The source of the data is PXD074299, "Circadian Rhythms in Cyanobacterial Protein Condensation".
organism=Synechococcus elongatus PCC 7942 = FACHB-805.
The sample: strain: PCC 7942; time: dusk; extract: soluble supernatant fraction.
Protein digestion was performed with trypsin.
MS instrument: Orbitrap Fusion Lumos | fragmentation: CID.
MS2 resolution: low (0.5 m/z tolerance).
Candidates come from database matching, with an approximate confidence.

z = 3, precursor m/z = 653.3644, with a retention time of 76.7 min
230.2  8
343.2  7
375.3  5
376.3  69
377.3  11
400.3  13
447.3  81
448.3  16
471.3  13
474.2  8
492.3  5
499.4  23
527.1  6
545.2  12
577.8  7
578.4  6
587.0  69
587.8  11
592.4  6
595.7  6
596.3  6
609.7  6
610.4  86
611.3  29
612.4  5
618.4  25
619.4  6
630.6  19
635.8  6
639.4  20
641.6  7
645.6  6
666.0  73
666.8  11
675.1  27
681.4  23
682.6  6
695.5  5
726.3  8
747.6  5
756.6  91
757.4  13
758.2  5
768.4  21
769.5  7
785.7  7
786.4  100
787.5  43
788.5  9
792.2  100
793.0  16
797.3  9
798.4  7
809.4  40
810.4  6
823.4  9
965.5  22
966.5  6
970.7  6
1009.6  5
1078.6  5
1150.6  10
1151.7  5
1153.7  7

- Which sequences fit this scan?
  (+229.16)-ALGFPAPGSYSAYAK(+229.16)
Estimated probability: 0.99
Runners-up: -

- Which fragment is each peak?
  m/z 792.2: b14(2+)
m/z 786.4: b6
m/z 756.6: b13(2+)
m/z 610.4: y3
m/z 447.3: y2
m/z 666.0: b12-H2O(2+)
m/z 376.3: y1
m/z 587.0: y9(2+)
m/z 787.5: b6 iso1
m/z 611.3: y3 iso1
m/z 675.1: b12(2+)
m/z 618.4: b4
m/z 681.4: y4
m/z 768.4: y5
m/z 639.4: b11(2+)
m/z 630.6: b11-H2O(2+)
m/z 448.3: y2 iso1
m/z 471.3: b3
m/z 377.3: y1 iso1
m/z 577.8: y9-H2O(2+)
m/z 769.5: y5 iso1
m/z 592.4: y3-H2O
m/z 619.4: b4 iso1
m/z 682.6: y4 iso1
m/z 1009.6: b9-H2O

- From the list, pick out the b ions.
  b3, b4, b6, b11, b12, b13 and b14.

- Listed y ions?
  y1, y2, y3, y4, y5 and y9.

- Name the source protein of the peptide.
  DNA-binding ferritin-like protein (Oxidative damage protectant)-like (Synpcc7942_0109, Q31S28), residues 84 to 98; it is shared, with other genes numbering 1.